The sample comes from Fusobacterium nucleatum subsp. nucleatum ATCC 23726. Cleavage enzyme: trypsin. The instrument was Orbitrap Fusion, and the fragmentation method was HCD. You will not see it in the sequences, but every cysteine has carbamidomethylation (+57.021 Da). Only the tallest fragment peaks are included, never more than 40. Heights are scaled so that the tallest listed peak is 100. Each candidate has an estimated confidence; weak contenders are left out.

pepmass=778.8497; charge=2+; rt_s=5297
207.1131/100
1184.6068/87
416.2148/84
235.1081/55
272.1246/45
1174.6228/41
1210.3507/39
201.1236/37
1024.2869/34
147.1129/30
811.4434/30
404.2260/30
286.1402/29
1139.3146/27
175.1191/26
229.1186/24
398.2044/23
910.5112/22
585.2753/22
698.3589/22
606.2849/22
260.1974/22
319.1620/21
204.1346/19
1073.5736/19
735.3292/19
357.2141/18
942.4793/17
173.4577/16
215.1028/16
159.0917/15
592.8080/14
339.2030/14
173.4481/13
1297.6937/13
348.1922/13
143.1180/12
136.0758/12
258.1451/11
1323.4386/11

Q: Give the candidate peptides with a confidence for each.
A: VDGIWEDYYPN(+0.98)GK [95%]

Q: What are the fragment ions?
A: 147.1129 y1+; 204.1346 y2+; 319.1620 y3+; 416.2148 y4+; 215.1028 b2+; 272.1246 b3+; 398.2044 y4-H2O+; 286.1402 int(DGI); 136.0758 imm Y; 159.0917 imm W

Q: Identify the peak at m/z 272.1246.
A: m/z 272.1246 represents b3+, namely the first 3 residues (VDG), charge 1+.

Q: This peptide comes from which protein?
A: MORN repeat protein (HMPREF0397_0885, D5RCF0), residues 99 to 111.